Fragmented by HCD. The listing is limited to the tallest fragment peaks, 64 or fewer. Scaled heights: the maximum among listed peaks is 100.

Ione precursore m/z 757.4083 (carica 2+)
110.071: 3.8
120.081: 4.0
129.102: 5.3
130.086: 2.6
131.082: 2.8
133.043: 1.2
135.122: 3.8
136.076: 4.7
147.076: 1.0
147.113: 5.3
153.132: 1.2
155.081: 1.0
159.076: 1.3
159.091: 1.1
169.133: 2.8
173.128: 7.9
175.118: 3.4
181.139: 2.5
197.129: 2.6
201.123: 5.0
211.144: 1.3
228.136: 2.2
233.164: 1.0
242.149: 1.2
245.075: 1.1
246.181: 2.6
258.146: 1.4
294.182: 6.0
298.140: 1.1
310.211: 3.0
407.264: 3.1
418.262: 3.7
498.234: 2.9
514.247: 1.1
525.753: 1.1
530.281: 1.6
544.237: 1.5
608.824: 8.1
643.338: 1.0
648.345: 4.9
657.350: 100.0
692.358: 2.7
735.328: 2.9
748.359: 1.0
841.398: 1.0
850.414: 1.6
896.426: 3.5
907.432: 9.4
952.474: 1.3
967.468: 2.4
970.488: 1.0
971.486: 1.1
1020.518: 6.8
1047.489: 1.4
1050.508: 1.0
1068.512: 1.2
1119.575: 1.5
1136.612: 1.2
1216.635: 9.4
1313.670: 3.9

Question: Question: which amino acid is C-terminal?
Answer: Lysine (K)

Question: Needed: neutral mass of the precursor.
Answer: 1512.802 Da, the result of (m/z minus 1.00728) times 2.

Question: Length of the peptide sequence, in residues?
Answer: 15 amino acid residues.

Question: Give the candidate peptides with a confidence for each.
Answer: SLPPVLGTESDATVK (99%)

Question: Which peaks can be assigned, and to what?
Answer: y13^2 (657.35); y9 (907.43); y12 (1216.64); y12^2 (608.82); a2 (173.13); y10 (1020.52); int. PPV (294.18); y1-H2O (129.10); y1 (147.11); b2 (201.12); y13-H2O^2 (648.35); y4 (418.26); int. LPPV (407.26); int. PVL (310.21); int. GT-CO (131.08); int. PV-CO (169.13); y1-NH3 (130.09); y2 (246.18); int. PV (197.13); y8 (850.41); y11 (1119.58); int. GT (159.08); int. LP (211.14)

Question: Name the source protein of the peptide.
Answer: Myosin light chain kinase, smooth muscle (MYLK, Q15746), residues 1209 to 1223.